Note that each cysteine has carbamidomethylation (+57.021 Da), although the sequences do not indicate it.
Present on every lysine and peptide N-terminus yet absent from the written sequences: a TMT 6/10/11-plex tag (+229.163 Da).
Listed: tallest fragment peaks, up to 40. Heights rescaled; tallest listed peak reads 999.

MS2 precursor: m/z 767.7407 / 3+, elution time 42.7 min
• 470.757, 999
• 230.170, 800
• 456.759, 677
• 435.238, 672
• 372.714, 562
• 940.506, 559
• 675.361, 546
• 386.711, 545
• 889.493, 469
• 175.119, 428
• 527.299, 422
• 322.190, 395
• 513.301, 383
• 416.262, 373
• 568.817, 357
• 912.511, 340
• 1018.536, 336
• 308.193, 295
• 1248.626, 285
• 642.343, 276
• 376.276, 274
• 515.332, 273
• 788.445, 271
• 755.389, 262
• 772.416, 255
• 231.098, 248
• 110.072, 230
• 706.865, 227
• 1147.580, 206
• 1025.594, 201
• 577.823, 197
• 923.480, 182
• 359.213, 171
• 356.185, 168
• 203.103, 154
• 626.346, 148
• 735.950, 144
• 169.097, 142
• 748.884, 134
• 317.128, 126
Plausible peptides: {"ARGEEPAITEETLCVGLAR": "99%"}
Molecular formula: C94[13C]4H166N27[15N]O33S
Theoretical neutral mass: 2300.1997 Da
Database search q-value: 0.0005
Precursor neutral mass: 2300.200 Da
Labelled peaks:
m/z 175.12: y1
m/z 416.26: y4
m/z 515.33: y5
m/z 675.36: y6
m/z 788.45: y7
m/z 889.49: y8
m/z 1018.54: y9
m/z 1147.58: y10
m/z 1248.63: y11
m/z 322.19: b4++
m/z 772.42: b5
m/z 386.71: b5++
m/z 435.24: b6++
m/z 940.51: b7
m/z 470.76: b7++
m/z 527.30: b8++
m/z 577.82: b9++
m/z 642.34: b10++
m/z 706.87: b11++
m/z 626.35: b4-NH3
m/z 755.39: b5-NH3
m/z 923.48: b7-NH3
m/z 568.82: b9-H2O++
m/z 912.51: a7
m/z 169.10: int. PA
m/z 203.10: int. TE-CO
m/z 231.10: int. TE
m/z 317.13: int. CVG
m/z 230.17: intact tag

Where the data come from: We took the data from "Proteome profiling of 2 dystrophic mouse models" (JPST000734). Sample source (organism): Mus musculus. Experimental condition: strain: C57BL/6 background; material: tibialis anterior muscle; health: mixed: healthy and Duchenne muscular dystrophy models; multiplexed genotypes: wild type, mdx, mdx52 (3 mice each); fraction: IEF fraction 47. The peptides result from digestion with trypsin. MS instrument: Q Exactive | fragmentation: HCD.